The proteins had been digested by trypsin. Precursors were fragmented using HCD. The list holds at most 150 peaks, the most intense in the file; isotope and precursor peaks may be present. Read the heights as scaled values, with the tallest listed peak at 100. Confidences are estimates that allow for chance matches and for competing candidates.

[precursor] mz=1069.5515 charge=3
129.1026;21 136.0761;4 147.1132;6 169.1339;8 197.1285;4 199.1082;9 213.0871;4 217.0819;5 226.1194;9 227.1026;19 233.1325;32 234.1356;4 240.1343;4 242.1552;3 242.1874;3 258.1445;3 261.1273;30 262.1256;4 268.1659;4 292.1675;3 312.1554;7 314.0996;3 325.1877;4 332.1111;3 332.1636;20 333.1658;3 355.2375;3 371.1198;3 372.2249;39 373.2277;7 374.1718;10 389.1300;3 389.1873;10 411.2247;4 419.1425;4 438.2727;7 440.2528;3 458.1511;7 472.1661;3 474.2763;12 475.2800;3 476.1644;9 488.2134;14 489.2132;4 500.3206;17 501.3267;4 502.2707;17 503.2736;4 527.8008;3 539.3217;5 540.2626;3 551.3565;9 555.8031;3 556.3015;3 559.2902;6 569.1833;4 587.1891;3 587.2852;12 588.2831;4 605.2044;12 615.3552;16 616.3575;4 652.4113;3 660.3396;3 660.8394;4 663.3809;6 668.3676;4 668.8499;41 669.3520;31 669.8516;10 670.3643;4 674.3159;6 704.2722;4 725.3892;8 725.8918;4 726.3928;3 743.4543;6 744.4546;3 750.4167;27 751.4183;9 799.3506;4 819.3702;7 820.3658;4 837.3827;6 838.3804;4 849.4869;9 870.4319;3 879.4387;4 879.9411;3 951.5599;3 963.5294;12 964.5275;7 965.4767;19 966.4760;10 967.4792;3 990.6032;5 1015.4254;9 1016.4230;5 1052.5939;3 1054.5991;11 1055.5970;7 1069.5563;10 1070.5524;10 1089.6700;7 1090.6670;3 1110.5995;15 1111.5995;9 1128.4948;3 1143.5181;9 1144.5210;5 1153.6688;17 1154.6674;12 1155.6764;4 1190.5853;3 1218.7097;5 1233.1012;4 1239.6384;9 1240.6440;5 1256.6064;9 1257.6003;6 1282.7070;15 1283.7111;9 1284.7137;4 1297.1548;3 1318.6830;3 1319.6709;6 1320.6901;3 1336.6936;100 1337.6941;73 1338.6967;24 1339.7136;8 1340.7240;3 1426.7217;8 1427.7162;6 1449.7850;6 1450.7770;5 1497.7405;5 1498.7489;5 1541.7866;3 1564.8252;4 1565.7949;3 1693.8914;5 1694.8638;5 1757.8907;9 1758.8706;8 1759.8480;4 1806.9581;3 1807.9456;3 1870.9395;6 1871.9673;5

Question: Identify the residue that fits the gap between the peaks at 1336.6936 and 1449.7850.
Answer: Peak-to-peak difference 113.0914; matches leucine or isoleucine (L/I), residue mass 113.0841.

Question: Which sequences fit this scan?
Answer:
  M(+15.99)LAGLLKPDVVEGSDTDIPEFNVSYKPQK (near certain)

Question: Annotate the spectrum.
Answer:
y1	147.1132
y3	372.2249
y4	500.3206
y5	663.3809
y6	750.4167
y7	849.4869
y8	963.5294
y9	1110.5995
y9 2+	555.8031
y10	1239.6384
y11	1336.6936
y11 2+	668.8499
y12	1449.7850
y12 2+	725.3892
b2	261.1273
b3	332.1636
b4	389.1873
b5	502.2707
b6	615.3552
b7	743.4543
b10	1054.5991
b10 2+	527.8008
b11	1153.6688
b12	1282.7070
b13 2+	670.3643
b15	1541.7866
b17 2+	879.4387
b18	1870.9395
y1-H2O	129.1026
y2-NH3	258.1445
y11-H2O	1318.6830
y11-NH3	1319.6709
y11-NH3 2+	660.3396
b2-CH4SO	197.1285
b3-CH4SO	268.1659
b4-CH4SO	325.1877
b5-CH4SO	438.2727
b6-CH4SO	551.3565
b10-CH4SO	990.6032
b11-CH4SO	1089.6700
b12-CH4SO	1218.7097
b17-H2O 2+	870.4319
b18-CH4SO	1806.9581
a2	233.1325
a5	474.2763
prec 3+	1069.5563
int. PE-CO	199.1082
int. PD	213.0871
int. DT	217.0819
int. PQ	226.1194
int. PE	227.1026
int. LK	242.1874
int. YK	292.1675
int. PDV	312.1554
int. DTD-H2O	314.0996
int. DTD	332.1111
int. LAGL	355.2375
int. PEF	374.1718
int. EGSD	389.1300
int. PDVV	411.2247
int. SDTD	419.1425
int. KPDV	440.2528
int. PEFN	488.2134
int. PEFNV	587.2852
int. PEFNVS	674.3159
Imm-Y	136.0761
a2 iso1	234.1356
b3 iso1	333.1658
y3 iso1	373.2277
a5 iso1	475.2800
int. PEFN iso1	489.2132
y4 iso1	501.3267
b5 iso1	503.2736
y9 2+ iso1	556.3015
int. PEFNV iso1	588.2831
b6 iso1	616.3575
y11-NH3 2+ iso1	660.8394
y11 2+ iso1	669.3520
y11 2+ iso2	669.8516
y12 2+ iso1	725.8918
y12 2+ iso2	726.3928
b7 iso1	744.4546
y6 iso1	751.4183
b17 2+ iso1	879.9411
y8 iso1	964.5275
b10 iso1	1055.5970
b11-CH4SO iso1	1090.6670
y9 iso1	1111.5995
b11 iso1	1154.6674
b11 iso2	1155.6764
y10 iso1	1240.6440
b12 iso1	1283.7111
b12 iso2	1284.7137
y11 iso1	1337.6941
y11 iso2	1338.6967
y12 iso1	1450.7770

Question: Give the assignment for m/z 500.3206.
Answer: At m/z 500.3206 the ion is y4, which denotes the last 4 residues (KPQK), charge 1+.